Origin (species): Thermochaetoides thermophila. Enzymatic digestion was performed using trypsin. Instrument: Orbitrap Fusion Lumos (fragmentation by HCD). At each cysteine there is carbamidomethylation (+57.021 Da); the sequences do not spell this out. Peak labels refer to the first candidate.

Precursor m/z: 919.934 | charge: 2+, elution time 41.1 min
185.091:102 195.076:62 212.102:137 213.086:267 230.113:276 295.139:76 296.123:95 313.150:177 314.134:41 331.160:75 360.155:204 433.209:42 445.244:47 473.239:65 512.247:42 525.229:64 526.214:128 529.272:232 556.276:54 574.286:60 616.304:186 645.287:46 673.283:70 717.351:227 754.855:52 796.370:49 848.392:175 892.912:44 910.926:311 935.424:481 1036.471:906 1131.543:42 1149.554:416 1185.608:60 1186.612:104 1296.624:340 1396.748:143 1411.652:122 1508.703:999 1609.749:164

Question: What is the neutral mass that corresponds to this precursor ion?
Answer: It comes to 1837.853 Da, via (m/z − 1.00728) × 2.

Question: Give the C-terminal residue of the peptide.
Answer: R = arginine.

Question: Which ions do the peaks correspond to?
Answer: y4 at 529.272; y5 +S at 616.304; y6 +T at 717.351; y7 +M at 848.392; y8 +S at 935.424; y9 +T at 1036.471; y10 +L at 1149.554; y11 +F at 1296.624; y12 +D at 1411.652; y13 +P at 1508.703; y13++ at 754.855; y14 +T at 1609.749; b2 +QT at 230.113; b3 +T at 331.160; y4-NH3 at 512.247; y10-H2O at 1131.543; y14-H2O++ at 796.370; b2-H2O at 212.102; b2-NH3 at 213.086; b3-H2O at 313.150; b3-NH3 at 314.134; b5-H2O at 525.229; b5-NH3 at 526.214; b6-NH3 at 673.283; precursor-H2O++ at 910.926; internal-SP at 185.091; internal-PDF at 360.155; internal-LTSM at 433.209; internal-PDFL at 473.239; internal-PDFLT at 574.286

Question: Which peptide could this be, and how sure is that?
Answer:
- QTTPDFLTSMTSPQER [99%]

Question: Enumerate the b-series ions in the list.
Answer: b2 and b3.